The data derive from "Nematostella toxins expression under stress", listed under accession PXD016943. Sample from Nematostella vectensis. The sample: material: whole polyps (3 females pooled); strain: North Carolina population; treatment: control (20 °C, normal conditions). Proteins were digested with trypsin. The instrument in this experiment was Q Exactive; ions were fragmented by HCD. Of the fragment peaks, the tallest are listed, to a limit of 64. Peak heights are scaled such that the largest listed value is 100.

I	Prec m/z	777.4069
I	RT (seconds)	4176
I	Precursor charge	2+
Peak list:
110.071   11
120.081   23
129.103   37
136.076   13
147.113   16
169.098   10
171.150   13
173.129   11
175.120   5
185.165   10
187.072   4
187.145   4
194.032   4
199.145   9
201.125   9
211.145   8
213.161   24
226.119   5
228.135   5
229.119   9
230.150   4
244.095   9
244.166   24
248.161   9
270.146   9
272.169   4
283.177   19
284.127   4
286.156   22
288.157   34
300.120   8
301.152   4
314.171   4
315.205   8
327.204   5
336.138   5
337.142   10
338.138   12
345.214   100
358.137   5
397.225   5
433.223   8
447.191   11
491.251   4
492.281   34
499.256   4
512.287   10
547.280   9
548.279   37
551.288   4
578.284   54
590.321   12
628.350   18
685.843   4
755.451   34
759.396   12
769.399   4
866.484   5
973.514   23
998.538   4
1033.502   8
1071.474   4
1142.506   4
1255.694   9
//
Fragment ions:
147.113 → y1 +K
244.166 → y2 +P
315.205 → y3 +A
755.451 → y7
998.538 → y9 +DQ
199.145 → b2 +VV
314.171 → b3 +D
129.103 → y1-H2O
866.484 → y8-NH3
548.279 → y10-NH3++
171.150 → a2
358.137 → internal DQN
512.287 → internal PPVFA
120.081 → Imm-F
Leading candidate: VVDQNDQPPVFAPK
Confidence in the match: 99%
Mods: none
Formula: C70H108N18O22
Precursor error: +6.9 ppm
Share of listed intensity explained: 27%
Bonds covered: 7 of 13
Observed mass: 1552.799 Da
Order not shown by the fragments: Q4-N5, D6-Q7, P8-F11